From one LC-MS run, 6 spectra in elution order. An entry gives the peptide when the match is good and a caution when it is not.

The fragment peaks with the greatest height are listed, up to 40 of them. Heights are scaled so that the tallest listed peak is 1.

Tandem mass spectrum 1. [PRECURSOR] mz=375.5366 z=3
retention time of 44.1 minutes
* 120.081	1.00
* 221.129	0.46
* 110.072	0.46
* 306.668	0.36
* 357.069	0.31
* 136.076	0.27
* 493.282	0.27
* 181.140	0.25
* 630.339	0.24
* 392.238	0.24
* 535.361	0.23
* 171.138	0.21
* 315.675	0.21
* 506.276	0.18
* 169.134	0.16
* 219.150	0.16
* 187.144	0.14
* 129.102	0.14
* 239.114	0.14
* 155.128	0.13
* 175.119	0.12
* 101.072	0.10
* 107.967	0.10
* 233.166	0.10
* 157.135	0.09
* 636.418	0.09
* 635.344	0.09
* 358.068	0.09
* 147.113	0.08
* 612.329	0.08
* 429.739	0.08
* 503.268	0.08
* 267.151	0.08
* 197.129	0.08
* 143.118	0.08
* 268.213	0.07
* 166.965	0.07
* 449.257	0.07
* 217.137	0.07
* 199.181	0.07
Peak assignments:
m/z 181.14: y1+
m/z 392.24: y3+
m/z 493.28: y4+
m/z 630.34: y5+
m/z 315.68: y5++
m/z 612.33: y5-H2O+
m/z 306.67: y5-H2O++
m/z 429.74: y7-H2O++
m/z 503.27: y8-H2O++
m/z 221.13: a2+
m/z 239.11: int HT
m/z 110.07: imm. H
m/z 120.08: imm. F
Possible peptides:
- TFFVHTPNR[Label:13C(6)] - probable
PTMs: a heavy SILAC label on R9; Matched intensity: 53%; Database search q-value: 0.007

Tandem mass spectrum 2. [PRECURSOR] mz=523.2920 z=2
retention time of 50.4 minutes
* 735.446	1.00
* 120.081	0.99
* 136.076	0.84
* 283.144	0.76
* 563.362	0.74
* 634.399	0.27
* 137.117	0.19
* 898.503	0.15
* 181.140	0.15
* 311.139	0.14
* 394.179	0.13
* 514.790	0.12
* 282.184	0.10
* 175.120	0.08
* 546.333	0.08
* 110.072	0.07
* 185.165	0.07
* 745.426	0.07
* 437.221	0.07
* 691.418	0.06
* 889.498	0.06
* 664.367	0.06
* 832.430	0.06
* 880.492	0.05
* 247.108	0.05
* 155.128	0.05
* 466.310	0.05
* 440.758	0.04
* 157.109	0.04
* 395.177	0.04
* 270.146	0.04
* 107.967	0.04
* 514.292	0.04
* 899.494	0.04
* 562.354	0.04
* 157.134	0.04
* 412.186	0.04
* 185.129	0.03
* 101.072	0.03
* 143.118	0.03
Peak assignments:
m/z 181.14: y1+
m/z 466.31: y4+
m/z 563.36: y5+
m/z 282.18: y5++
m/z 634.40: y6+
m/z 735.45: y7+
m/z 898.50: y8+
m/z 311.14: b2+
m/z 412.19: b3+
m/z 546.33: y5-NH3+
m/z 880.49: y8-H2O+
m/z 440.76: y8-H2O++
m/z 394.18: b3-H2O+
m/z 283.14: a2+
m/z 514.29: p-H2O++
m/z 157.13: int AI-CO
m/z 185.13: int AI
m/z 270.15: int TAP
m/z 120.08: imm. F
m/z 136.08: imm. Y
Possible peptides:
- FYTAPTAIR[Label:13C(6)] - confident
PTMs: a heavy SILAC label on R9; Matched intensity: 82%; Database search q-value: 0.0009

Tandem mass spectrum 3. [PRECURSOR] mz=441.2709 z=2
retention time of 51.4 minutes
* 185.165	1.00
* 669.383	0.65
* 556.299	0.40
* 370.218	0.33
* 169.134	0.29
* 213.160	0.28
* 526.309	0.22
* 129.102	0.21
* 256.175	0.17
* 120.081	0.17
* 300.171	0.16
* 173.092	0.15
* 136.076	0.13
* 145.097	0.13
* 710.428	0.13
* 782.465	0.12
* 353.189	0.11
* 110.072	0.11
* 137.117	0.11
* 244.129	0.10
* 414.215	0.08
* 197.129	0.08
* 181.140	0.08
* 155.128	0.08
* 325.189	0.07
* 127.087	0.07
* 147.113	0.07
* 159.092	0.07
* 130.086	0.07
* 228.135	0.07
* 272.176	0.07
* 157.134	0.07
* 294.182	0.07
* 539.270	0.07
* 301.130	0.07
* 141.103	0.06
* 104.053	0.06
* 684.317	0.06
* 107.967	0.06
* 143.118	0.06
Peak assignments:
m/z 155.13: y1+
m/z 256.18: y2+
m/z 370.22: y3+
m/z 556.30: y4+
m/z 669.38: y5+
m/z 782.47: y6+
m/z 213.16: b2+
m/z 137.12: y1-H2O+
m/z 353.19: y3-NH3+
m/z 539.27: y4-NH3+
m/z 185.17: a2+
m/z 272.18: int IW-CO
m/z 300.17: int IW
m/z 301.13: int WN
m/z 414.22: int IWN
m/z 159.09: imm. W
Possible peptides:
- VIIWNTK[Label:13C(6)15N(2)] - confident
PTMs: a heavy SILAC label on K7; Matched intensity: 59%; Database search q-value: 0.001

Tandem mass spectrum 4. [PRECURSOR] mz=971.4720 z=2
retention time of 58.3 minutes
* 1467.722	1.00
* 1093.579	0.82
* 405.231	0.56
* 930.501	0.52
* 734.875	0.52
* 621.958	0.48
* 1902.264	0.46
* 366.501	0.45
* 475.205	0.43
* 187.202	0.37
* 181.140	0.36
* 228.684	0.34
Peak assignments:
m/z 181.14: y1+
m/z 405.23: y3+
m/z 1093.58: y9+
m/z 1467.72: y12+
m/z 475.21: b4+
Possible peptides:
- MTQNPNYYNLQGISHR[Label:13C(6)] - possible

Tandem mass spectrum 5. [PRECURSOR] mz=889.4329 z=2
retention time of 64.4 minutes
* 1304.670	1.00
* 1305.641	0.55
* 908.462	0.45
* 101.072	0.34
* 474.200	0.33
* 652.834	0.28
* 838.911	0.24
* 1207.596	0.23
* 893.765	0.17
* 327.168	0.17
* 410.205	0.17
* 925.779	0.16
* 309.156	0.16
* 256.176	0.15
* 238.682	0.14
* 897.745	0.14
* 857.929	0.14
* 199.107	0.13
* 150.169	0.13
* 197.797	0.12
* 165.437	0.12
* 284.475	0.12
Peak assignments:
m/z 256.18: y2+
m/z 908.46: y8+
m/z 1207.60: y11+
m/z 1304.67: y12+
m/z 652.83: y12++
m/z 838.91: y15++
m/z 199.11: b2+
m/z 327.17: b3+
m/z 474.20: b4+
m/z 309.16: b3-H2O+
m/z 410.21: b4-CH4SO+
m/z 101.07: imm. Q
Possible peptides:
- TPQM[Oxidation]PPTTPSSSFFTK[Label:13C(6)15N(2)] - probable
PTMs: oxidation on M4 and a heavy SILAC label on K16; Matched intensity: 67%; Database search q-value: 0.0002

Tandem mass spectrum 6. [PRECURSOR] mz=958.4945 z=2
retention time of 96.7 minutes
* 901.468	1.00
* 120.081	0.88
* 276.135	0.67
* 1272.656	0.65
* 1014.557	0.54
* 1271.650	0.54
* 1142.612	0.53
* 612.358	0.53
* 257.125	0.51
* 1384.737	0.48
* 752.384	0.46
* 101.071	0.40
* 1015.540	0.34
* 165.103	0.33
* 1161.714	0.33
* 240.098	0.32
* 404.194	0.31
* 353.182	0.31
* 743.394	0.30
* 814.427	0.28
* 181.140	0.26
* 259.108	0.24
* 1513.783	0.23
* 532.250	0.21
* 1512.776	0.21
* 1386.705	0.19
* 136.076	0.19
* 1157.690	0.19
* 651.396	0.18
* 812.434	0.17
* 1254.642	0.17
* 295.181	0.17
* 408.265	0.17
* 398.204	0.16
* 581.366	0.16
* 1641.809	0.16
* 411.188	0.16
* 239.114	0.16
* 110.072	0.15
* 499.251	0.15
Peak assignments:
m/z 181.14: y1+
m/z 295.18: y2+
m/z 408.27: y3+
m/z 612.36: y5+
m/z 743.39: y6+
m/z 814.43: y7+
m/z 901.47: y8+
m/z 1014.56: y9+
m/z 1142.61: y10+
m/z 1271.65: y11+
m/z 1384.74: y12+
m/z 1512.78: y13+
m/z 276.14: b2+
m/z 404.19: b3+
m/z 532.25: b4+
m/z 1015.54: b8+
m/z 1254.64: y11-NH3+
m/z 259.11: b2-NH3+
m/z 257.13: int QQ
m/z 499.25: int QQLE
m/z 101.07: imm. Q
m/z 120.08: imm. F
m/z 1272.66: y11+ isotope
m/z 1513.78: y13+ isotope
Possible peptides:
- FQQQLEQLSAMGFLNR[Label:13C(6)] - confident
PTMs: a heavy SILAC label on R16; Matched intensity: 73%; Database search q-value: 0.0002

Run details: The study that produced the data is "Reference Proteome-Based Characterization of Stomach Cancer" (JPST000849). The sample originates from Homo sapiens. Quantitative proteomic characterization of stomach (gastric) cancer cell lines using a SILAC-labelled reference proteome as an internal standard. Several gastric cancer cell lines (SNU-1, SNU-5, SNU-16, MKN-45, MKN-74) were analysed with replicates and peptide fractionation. The sample: strain: SNU-1; material: cells; health: stomach cancer; fraction: fraction 7. Peptides were generated by digestion with trypsin. Data were collected with HCD fragmentation on Q Exactive.